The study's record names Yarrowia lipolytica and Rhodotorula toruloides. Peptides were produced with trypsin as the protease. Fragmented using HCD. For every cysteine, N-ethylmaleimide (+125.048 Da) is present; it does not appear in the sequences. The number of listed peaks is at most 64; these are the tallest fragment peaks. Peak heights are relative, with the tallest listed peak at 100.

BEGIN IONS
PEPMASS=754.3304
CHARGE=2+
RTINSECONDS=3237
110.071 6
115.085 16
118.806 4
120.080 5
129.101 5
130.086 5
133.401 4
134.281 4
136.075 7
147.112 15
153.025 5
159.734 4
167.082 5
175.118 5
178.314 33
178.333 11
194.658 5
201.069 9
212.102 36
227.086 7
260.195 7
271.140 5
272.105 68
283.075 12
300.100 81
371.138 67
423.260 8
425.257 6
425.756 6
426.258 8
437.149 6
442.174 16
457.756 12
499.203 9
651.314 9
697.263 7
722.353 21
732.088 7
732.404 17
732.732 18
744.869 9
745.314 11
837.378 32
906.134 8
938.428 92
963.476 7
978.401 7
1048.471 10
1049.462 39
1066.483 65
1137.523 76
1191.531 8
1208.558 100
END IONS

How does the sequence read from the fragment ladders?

Since the precursor at m/z 754.3304 has charge 2+, its neutral mass is 1506.646 Da.

We read the y series from the C-terminus, starting from water plus a proton (19.018):
y1 147.112: +128.094 = K
y2 260.195: +113.083 = L/I
y3 423.260: +163.065 = Y
y4 651.314: +228.054 = C(+125.05)
y5 722.353: +71.039 = A
y6 837.378: +115.025 = D
y7 938.428: +101.050 = T
y8 1066.483: +128.055 = Q
y9 1137.523: +71.040 = A
y10 1208.558: +71.035 = A
Subtracting the last y ion from MH+: 299.10 = a gap (could be A + C(+125.05), in either order)

b series (read from the N-terminus; start 1.007, a proton):
b2 300.100: +299.093 = a gap (could be A + C(+125.05), in either order)
b3 371.138: +71.038 = A
b4 442.174: +71.036 = A

These steps get as far as (299.093 Da)AAQTDACYLK, leaving the gaps open. L = Leu or Ile.

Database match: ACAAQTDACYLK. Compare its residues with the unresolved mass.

299.093 = AC[Nethylmaleimide] (calculated 299.094)
Its calculated mass is 1506.648 Da, and the precursor gives 1506.646.

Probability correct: 99%
Peak identities: 129.10 y1-H2O, 130.09 y1-NH3, 136.08 Imm-Y, 147.11 y1, 260.20 y2, 271.14 AAQ internal, 272.11 a2, 300.10 b2, 371.14 b3, 423.26 y3, 442.17 b4, 651.31 y4, 722.35 y5, 837.38 y6, 938.43 y7, 1048.47 y8-H2O, 1049.46 y8-NH3, 1066.48 y8, 1137.52 y9, 1191.53 y10-NH3, 1208.56 y10